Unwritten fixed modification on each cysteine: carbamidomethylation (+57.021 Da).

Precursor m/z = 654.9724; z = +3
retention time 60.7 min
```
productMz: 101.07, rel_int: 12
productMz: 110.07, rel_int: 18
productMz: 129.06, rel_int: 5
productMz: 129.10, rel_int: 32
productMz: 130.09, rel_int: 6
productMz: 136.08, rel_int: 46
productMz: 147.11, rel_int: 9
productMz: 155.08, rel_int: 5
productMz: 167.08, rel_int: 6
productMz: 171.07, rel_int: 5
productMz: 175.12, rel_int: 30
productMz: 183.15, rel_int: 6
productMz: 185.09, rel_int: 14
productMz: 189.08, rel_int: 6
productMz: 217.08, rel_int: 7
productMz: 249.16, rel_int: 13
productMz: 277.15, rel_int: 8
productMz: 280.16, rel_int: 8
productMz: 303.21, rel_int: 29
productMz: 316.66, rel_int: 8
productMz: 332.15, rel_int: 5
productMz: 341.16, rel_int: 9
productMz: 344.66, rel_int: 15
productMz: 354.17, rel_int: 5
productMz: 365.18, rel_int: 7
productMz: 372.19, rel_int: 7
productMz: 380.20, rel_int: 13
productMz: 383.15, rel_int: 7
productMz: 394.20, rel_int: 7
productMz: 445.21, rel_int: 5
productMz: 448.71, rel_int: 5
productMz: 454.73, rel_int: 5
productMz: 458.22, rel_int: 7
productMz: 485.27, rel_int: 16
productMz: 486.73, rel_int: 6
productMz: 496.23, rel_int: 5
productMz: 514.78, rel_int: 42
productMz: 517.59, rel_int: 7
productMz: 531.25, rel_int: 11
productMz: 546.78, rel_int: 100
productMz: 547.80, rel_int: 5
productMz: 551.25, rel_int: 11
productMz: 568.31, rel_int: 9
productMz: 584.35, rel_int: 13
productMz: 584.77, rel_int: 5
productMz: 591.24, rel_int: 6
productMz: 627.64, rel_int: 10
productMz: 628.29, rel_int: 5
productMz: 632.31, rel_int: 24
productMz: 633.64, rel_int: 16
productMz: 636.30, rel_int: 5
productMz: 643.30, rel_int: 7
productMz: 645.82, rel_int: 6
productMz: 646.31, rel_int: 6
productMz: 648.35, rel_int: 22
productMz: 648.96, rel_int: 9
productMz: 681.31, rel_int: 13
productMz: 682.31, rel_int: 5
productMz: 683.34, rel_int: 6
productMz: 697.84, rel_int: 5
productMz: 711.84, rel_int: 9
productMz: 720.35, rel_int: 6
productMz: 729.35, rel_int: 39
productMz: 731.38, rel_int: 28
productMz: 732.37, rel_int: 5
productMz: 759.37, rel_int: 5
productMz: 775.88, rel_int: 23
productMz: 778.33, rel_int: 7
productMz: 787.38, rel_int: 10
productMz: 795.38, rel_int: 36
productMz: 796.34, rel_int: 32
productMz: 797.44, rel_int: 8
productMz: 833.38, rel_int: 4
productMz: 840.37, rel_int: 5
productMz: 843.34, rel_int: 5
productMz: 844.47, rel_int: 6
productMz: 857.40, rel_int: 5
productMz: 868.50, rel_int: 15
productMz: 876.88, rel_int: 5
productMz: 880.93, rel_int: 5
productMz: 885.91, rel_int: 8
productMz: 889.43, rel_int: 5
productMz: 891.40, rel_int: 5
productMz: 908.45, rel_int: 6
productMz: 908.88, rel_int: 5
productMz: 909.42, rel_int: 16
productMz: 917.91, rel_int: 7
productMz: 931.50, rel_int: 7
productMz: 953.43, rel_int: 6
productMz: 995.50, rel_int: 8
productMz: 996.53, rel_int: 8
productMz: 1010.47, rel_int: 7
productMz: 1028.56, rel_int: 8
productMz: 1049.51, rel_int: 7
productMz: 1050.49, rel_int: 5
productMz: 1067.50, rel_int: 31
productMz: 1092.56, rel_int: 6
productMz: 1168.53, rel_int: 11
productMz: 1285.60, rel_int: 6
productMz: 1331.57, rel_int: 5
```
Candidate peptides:
1. KGADIM[+15.9949]YTGTLDCW[+31.9898]RK (probable, 90%)
PTMs: oxidation on M6 and dioxidation on W14
Precursor error: -1.1 ppm
Matched intensity: 36%
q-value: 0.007
Protein's organism: Mus musculus
Peak identities:
  147.11 y1
  303.21 y2
  681.31 y4
  341.16 y4++
  796.34 y5
  909.42 y6
  1010.47 y7
  1067.50 y8
  1168.53 y9
  584.77 y9++
  917.91 y15++
  372.19 b4
  485.27 b5
  632.31 b6
  316.66 b6++
  795.38 b7
  448.71 b8++
  953.43 b9
  129.10 y1-H2O
  130.09 y1-NH3
  891.40 y6-H2O
  885.91 y15-CH4SO++
  354.17 b4-H2O
  568.31 b6-CH4SO
  778.33 b7-NH3
  633.64 p-CH4SO+++
  648.96 p-H2O+++
  136.08 imm. Y

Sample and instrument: The sample is from Mus musculus. Experimental condition: genotype: wild type; material: heart; extract: integral membrane fraction (carbonate-extracted); time: adult. Enzyme: trypsin.